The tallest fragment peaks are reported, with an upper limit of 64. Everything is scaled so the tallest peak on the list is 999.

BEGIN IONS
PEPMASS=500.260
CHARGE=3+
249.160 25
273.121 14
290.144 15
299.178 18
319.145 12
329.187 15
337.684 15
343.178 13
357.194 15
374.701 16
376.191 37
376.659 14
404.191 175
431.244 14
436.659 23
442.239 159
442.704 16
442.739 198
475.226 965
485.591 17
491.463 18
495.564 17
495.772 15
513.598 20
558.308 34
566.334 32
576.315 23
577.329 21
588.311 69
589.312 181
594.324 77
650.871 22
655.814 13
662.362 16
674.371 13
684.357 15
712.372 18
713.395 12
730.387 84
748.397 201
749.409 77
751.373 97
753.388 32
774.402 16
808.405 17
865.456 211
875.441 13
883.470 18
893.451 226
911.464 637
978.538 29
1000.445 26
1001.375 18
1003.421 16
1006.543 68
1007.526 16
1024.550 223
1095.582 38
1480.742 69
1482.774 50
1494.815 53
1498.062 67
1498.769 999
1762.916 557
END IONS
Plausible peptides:
#1 EIHK(hib)PGYLANDR (fairly confident, 90%)
Mods: hydroxyisobutyrylation on K4
Molecular formula: C66H103N19O21
Matched intensity: 64%
Bonds covered: 7 of 11
Observed mass: 1497.758 Da
Order not shown by the fragments: E1-K4, D11-R12
Identified fragments: 290.144 -> y2; 404.191 -> y3; 475.226 -> y4; 588.311 -> y5; 751.373 -> y6; 376.191 -> y6^2; 808.405 -> y7; 594.324 -> b4; 748.397 -> b6; 374.701 -> b6^2; 911.464 -> b7; 1024.550 -> b8; 1095.582 -> b9; 273.121 -> y2-17; 576.315 -> b4-18; 337.684 -> b5-17^2; 730.387 -> b6-18; 893.451 -> b7-18; 1006.543 -> b8-18; 1007.526 -> b8-17; 883.470 -> a7; 1498.769 -> parent

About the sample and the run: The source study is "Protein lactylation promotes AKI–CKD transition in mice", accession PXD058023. The specimen is from Mus musculus. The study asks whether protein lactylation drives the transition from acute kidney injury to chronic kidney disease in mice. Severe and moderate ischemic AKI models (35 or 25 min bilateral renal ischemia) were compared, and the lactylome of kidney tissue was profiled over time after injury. The sample: material: kidney. Cleaved with trypsin. Spectra from timsTOF Pro. Where isotope peaks gave a fragment's charge, it was converted to its singly charged m/z.